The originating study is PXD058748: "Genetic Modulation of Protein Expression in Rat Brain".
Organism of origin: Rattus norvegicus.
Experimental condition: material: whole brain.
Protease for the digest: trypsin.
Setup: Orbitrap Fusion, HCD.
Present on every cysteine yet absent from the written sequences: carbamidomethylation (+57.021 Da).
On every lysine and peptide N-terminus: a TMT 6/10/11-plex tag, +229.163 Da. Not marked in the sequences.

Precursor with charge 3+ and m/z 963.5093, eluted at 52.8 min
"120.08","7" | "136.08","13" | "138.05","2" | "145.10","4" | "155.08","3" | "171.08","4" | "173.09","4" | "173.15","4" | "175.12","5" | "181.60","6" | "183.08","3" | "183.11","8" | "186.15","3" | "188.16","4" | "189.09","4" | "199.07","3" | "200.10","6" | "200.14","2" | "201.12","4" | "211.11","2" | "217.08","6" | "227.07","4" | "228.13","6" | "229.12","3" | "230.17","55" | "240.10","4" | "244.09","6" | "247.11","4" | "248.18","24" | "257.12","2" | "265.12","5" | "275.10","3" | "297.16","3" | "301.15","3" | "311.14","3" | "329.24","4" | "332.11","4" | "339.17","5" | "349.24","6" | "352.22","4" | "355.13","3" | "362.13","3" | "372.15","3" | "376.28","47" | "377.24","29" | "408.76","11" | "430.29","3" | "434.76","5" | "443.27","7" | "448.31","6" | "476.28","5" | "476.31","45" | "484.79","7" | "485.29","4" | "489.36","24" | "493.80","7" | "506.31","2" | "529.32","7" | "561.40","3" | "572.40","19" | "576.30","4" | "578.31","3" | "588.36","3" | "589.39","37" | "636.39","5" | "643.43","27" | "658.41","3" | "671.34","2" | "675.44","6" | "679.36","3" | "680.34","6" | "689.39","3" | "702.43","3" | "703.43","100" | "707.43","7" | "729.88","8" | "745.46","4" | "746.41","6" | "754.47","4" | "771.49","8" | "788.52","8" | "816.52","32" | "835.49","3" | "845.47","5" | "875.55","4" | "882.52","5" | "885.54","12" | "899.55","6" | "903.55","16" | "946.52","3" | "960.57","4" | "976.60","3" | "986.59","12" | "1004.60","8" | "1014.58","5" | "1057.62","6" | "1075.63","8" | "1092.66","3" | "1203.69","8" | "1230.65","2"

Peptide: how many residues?
A total of 21 residues.

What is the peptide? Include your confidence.
FVLNLSTAQVEYSEDQQAM(+15.99)LK, 99%

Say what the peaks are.
120.08,imm F
136.08,imm Y
145.10,int(TA-CO)
155.08,int(TA-H2O)
171.08,int(ST-H2O)
173.09,int(TA)
183.11,int(LS-H2O)
189.09,int(ST)
199.07,int(SE-H2O)
200.10,int(AQ)
200.14,int(LN-CO)
201.12,int(LS)
211.11,int(VE-H2O)
217.08,int(SE)
228.13,int(LN)
229.12,int(VE)
230.17,cleaved tag
244.09,int(DQ)
257.12,int(QQ)
301.15,int(TAQ)
332.11,int(SED)
349.24,a1
372.15,int(DQQ)
376.28,y1
377.24,b1
448.31,a2
476.31,b2
489.36,y2
561.40,a3
572.40,y3-CH4SO
589.39,b3
636.39,y3
643.43,y4-CH4SO
675.44,a4
703.43,b4
707.43,y4
771.49,y5-CH4SO
788.52,a5
816.52,b5
835.49,y5
875.55,a6
885.54,b6-H2O
899.55,y6-CH4SO
903.55,b6
946.52,y6-NH3
976.60,a7
986.59,b7-H2O
1004.60,b7
1014.58,y7-CH4SO
1057.62,b8-H2O
1075.63,b8
1203.69,b9
1230.65,y9-CH4SO

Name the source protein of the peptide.
Kinesin-like protein KIF1A (Kif1a, F1M4A4), residues 1634 to 1654.

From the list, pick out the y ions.
y1, y2, y3, y4 and y5.

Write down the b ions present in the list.
b1, b2, b3, b4, b5, b6, b7, b8 and b9.

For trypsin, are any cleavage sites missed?
No missed sites.